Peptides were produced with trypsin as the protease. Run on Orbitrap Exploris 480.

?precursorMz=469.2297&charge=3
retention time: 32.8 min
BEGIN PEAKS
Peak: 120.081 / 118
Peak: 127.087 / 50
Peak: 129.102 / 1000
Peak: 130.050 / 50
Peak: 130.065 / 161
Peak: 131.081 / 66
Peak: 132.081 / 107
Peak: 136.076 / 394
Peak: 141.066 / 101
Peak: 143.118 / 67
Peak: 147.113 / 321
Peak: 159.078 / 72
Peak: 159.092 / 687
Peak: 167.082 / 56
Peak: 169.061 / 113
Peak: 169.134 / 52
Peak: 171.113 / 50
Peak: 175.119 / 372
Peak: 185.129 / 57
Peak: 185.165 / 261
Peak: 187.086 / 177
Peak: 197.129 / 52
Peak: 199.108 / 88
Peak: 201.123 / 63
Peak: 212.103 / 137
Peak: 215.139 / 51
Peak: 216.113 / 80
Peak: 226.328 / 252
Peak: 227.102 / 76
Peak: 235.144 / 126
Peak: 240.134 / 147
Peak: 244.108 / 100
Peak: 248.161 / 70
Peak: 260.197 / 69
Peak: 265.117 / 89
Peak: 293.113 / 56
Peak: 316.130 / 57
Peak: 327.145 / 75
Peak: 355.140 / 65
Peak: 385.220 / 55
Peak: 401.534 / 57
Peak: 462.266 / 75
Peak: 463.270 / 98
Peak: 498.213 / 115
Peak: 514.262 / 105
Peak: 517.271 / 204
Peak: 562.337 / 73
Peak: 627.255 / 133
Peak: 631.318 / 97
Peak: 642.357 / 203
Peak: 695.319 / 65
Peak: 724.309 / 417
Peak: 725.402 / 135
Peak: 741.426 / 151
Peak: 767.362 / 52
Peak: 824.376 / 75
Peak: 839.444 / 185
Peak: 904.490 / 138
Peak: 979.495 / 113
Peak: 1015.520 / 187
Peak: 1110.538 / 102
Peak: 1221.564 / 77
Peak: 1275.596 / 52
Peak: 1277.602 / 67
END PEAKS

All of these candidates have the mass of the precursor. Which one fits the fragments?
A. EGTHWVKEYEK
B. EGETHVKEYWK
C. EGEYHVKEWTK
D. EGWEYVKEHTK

D (EGWEYVKEHTK). b and y ions matched to peaks: 1 for A, 2 for B, 2 for C and 8 for D.

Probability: 99%
Peaks accounted for:
129.10: y1-H2O
136.08: immonium Y
147.11: y1
159.08: a2
159.09: immonium W
169.06: b2-H2O
248.16: y2
355.14: b3-H2O
385.22: y3
514.26: y4
517.27: y8^2
642.36: y5
741.43: y6
904.49: y7
1015.52: y8-H2O